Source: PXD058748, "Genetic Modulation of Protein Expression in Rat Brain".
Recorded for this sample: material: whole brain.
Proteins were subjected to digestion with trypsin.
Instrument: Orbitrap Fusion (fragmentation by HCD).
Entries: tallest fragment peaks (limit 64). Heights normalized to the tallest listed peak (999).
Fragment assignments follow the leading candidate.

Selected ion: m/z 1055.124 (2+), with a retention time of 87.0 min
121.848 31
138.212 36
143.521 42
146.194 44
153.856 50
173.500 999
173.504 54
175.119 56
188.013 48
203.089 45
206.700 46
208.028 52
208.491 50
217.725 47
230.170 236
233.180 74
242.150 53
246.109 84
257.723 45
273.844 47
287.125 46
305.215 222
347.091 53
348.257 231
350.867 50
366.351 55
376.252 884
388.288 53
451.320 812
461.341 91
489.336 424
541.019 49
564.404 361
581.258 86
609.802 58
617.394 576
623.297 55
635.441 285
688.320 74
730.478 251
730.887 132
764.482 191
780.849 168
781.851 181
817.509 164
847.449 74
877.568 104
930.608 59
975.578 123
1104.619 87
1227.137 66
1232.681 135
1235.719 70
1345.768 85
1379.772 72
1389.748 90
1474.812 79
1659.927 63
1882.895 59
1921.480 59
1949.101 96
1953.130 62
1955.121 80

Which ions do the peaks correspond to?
{"y(1)": 451.320, "y(2)": 564.404, "y(3)": 635.441, "y(4)": 764.482, "y(5)": 877.568, "y(8)": 1235.719, "y(10)": 1379.772, "b(1)": 376.252, "b(2)": 489.336, "b(3)": 617.394, "b(4)": 730.478, "b(5)": 817.509, "b(7)": 975.578, "b(8)": 1104.619, "b(9)": 1232.681, "b(10)": 1345.768, "b(11)": 1474.812, "a(1)": 348.257, "a(2)": 461.341, "internal IQ": 242.150, "internal SGT": 246.109, "cleaved tag": 305.215}

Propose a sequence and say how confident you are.
(tmtpro)-AIQLSGTEQLEALK(tmtpro), 0.99

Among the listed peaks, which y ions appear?
y1, y2, y3, y4, y5, y8 and y10.

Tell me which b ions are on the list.
b1, b2, b3, b4, b5, b7, b8, b9, b10 and b11.

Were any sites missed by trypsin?
Missed cleavages: none.